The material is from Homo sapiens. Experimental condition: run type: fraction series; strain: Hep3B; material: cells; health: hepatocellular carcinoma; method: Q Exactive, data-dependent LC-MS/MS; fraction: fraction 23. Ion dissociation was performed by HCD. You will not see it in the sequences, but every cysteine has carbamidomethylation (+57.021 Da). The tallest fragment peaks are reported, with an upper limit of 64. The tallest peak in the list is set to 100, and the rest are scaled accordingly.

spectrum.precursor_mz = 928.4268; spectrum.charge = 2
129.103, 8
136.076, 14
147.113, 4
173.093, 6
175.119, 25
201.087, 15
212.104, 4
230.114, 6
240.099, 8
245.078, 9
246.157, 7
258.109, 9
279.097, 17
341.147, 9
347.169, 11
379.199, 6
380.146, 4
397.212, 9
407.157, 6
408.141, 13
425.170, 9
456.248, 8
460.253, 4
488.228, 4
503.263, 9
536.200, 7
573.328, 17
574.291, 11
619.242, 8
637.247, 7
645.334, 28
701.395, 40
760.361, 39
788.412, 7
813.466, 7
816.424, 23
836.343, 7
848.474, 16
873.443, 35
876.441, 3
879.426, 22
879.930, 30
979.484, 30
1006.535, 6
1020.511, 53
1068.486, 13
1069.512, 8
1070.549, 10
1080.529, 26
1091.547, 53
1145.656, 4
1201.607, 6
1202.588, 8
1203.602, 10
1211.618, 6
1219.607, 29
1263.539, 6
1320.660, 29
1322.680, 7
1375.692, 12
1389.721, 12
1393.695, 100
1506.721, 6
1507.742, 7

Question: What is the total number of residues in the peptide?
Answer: Length: 16 residues.

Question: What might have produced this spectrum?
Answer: YDEQTQAFIDAAQEAR
Estimated confidence: 0.99
Also possible: none close

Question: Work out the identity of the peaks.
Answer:
y10: 1091.547
y9: 1020.511
y7: 760.361
y8: 873.443
y11: 1219.607
y12: 1320.660
y6: 645.334
y1: 175.119
b2: 279.097
int(EA): 201.087
Y immonium: 136.076
b3: 408.141
y5: 574.291
int(QAF): 347.169
y11-NH3 isotope: 1203.602
y4: 503.263
int(EQ): 258.109
int(DE): 245.078
y11-NH3: 1202.588
int(EQ-H2O): 240.099
b5-H2O: 619.242
b4: 536.200
y2: 246.157
b7: 836.343
b5: 637.247
y11-H2O: 1201.607
int(EA-CO): 173.093
int(QT): 230.114
int(QAFI): 460.253
a3: 380.146
int(QT-H2O): 212.104

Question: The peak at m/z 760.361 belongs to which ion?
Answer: The ion y7 gives the peak at m/z 760.361; it corresponds to the last 7 residues (DAAQEAR), charge 1+.

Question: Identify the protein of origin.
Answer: Glucosidase 2 subunit beta (PRKCSH, P14314), residues 359 to 374.

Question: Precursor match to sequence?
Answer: +0.3 ppm, based on a calculated m/z of 928.4265.

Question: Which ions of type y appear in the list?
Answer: y1, y2, y4, y5, y6, y7, y8, y9, y10, y11 and y12.